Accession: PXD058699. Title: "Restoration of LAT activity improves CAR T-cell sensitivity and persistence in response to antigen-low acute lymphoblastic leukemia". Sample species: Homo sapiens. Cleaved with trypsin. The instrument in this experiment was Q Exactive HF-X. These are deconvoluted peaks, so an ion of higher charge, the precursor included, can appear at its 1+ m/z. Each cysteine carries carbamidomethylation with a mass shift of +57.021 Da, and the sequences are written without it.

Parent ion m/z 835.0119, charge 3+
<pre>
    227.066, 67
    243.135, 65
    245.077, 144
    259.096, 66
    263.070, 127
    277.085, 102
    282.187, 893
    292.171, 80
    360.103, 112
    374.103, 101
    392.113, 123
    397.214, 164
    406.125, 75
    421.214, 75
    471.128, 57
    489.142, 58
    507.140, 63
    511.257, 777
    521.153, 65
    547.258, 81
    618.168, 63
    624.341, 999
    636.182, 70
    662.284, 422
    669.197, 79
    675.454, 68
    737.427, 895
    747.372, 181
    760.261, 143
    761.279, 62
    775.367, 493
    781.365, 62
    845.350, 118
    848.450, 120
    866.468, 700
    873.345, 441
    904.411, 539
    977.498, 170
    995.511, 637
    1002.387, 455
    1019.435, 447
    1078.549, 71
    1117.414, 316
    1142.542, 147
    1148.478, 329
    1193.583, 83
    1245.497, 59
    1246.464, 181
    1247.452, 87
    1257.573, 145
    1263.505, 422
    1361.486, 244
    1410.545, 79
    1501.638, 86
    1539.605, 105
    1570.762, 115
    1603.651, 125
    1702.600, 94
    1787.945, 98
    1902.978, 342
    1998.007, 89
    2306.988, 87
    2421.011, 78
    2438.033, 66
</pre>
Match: R(+6)EEGS(ph)DIEDEDM(ox)EELLNDTR(+6) - almost certain, 99%
Elemental formula: C82[13C]12H152N27O48PS
Monoisotopic mass: 2502.0144 Da
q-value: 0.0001
Species: Homo sapiens
Precursor neutral mass: 2502.014 Da
Order taken from the database: R1-E2, G4-D6, T19-R20
Matched peaks:
282.187 → y2
397.214 → y3
511.257 → y4
624.341 → y5
737.427 → y6
866.468 → y7
995.511 → y8
1142.542 → y9
1257.573 → y10
1501.638 → y12
292.171 → b2
421.214 → b3
760.261 → b6
873.345 → b7
1002.387 → b8
1117.414 → b9
1246.464 → b10
1361.486 → b11
848.450 → y7-H2O
977.498 → y8-H2O
1078.549 → y9-CH4SO
547.258 → b5-H3PO4
662.284 → b6-H3PO4
775.367 → b7-H3PO4
904.411 → b8-H3PO4
1019.435 → b9-H3PO4
1148.478 → b10-H3PO4
1263.505 → b11-H3PO4
1410.545 → b12-H3PO4
1702.600 → b14-CH4SO
845.350 → a7
227.066 → internal ED-H2O
243.135 → internal IE
245.077 → internal ED
263.070 → internal DM(ox)
277.085 → internal M(ox)E
360.103 → internal DED
374.103 → internal EDM(ox)-H2O
392.113 → internal EDM(ox)
406.125 → internal M(ox)EE
507.140 → internal DEDM(ox)
521.153 → internal EDM(ox)E